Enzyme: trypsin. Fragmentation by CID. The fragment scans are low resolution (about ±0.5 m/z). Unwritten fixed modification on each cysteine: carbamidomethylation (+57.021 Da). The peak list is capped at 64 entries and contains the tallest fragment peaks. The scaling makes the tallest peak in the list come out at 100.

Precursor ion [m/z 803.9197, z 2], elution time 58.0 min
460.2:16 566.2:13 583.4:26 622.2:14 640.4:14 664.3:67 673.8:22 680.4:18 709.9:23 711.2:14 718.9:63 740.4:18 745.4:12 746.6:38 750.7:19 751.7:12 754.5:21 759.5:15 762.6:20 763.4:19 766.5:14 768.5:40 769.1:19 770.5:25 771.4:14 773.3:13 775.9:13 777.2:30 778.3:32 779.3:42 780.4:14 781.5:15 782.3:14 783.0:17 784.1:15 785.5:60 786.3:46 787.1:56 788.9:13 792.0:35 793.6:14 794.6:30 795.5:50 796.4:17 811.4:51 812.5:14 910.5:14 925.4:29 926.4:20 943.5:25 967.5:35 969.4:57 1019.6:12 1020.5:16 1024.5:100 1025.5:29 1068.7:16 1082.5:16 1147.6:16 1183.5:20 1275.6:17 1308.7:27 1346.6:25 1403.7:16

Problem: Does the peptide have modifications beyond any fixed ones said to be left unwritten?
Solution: None to report.

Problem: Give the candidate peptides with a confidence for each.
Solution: AVQGNLGGVFGFQQGK (99%)

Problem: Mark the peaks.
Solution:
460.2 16 y4
566.2 13 b6-NH3
583.4 26 b6
622.2 14 b7-H2O
640.4 14 b7
664.3 67 y6
673.8 22 unassigned
680.4 18 b8-NH3
709.9 23 unassigned
711.2 14 unassigned
718.9 63 y14^2
740.4 18 unassigned
745.4 12 unassigned
746.6 38 unassigned
750.7 19 unassigned
751.7 12 unassigned
754.5 21 unassigned
759.5 15 unassigned
762.6 20 unassigned
763.4 19 unassigned
766.5 14 unassigned
768.5 40 y15^2
769.1 19 unassigned
770.5 25 unassigned
771.4 14 unassigned
773.3 13 unassigned
775.9 13 unassigned
777.2 30 unassigned
778.3 32 unassigned
779.3 42 unassigned
780.4 14 unassigned
781.5 15 unassigned
782.3 14 unassigned
783.0 17 unassigned
784.1 15 unassigned
785.5 60 unassigned
786.3 46 unassigned
787.1 56 unassigned
788.9 13 unassigned
792.0 35 unassigned
793.6 14 unassigned
794.6 30 unassigned
795.5 50 unassigned
796.4 17 unassigned
811.4 51 y7
812.5 14 y7 M+1
910.5 14 y8
925.4 29 b10-H2O
926.4 20 unassigned
943.5 25 b10
967.5 35 y9
969.4 57 unassigned
1019.6 12 unassigned
1020.5 16 unassigned
1024.5 100 y10
1025.5 29 y10 M+1
1068.7 16 unassigned
1082.5 16 unassigned
1147.6 16 b12
1183.5 20 unassigned
1275.6 17 b13
1308.7 27 y13
1346.6 25 unassigned
1403.7 16 b14

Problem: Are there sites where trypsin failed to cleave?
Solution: No missed cleavages.

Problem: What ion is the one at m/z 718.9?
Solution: The peak at m/z 718.9 is the ion y14^2, which here means the last 14 residues (QGNLGGVFGFQQGK), charge 2+.

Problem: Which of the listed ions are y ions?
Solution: y4, y6, y7, y8, y9, y10, y13, y14 and y15.

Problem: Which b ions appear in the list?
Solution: b6, b7, b10, b12, b13 and b14.